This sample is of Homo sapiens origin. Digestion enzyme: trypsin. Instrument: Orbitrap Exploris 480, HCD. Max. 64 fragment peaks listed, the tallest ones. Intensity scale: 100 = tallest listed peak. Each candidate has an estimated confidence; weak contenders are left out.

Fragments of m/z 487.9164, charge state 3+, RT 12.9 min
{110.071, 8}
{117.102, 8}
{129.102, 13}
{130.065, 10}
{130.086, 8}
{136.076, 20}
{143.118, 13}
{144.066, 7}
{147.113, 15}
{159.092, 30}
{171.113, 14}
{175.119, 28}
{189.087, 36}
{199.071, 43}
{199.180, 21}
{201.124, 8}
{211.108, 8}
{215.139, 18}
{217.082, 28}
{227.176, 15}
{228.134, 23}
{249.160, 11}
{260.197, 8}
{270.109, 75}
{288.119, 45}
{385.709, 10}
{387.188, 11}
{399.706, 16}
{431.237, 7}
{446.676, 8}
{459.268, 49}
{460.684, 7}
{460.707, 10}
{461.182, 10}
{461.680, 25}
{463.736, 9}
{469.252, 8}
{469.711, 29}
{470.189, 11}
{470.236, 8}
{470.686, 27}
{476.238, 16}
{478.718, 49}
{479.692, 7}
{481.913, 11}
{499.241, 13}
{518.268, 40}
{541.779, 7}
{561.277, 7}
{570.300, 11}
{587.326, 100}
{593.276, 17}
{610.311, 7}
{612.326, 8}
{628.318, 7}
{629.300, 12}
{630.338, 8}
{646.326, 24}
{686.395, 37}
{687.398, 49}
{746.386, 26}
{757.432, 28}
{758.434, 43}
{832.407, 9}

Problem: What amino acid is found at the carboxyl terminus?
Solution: That is arginine (R).

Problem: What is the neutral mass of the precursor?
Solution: The m/z less the proton mass (1.00728), all multiplied by 3, is 1460.727 Da.

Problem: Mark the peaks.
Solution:
- y1 +R, 175.119
- y3 +QQ, 431.237
- y4 +S, 518.268
- y5 +Q, 646.326
- y6 +W, 832.407
- y8^2 +HI, 541.779
- y9^2 +H, 610.311
- b5, 630.338
- y5-H2O, 628.318
- y5-NH3, 629.300
- b4-H2O, 499.241
- b5-H2O, 612.326
- b6-H2O^2, 399.706
- b7-H2O^2, 463.736
- a2, 215.139
- prec-H2O^3, 481.913
- imm. H, 110.071
- imm. W, 159.092

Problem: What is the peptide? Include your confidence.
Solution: ELHHIWQSQQR (prob. 99%)

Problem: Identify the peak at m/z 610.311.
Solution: At m/z 610.311 the ion is y9^2, which denotes the last 9 residues (HHIWQSQQR), charge 2+.

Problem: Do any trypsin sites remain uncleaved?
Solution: Missed sites: 0.

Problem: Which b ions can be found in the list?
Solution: b5.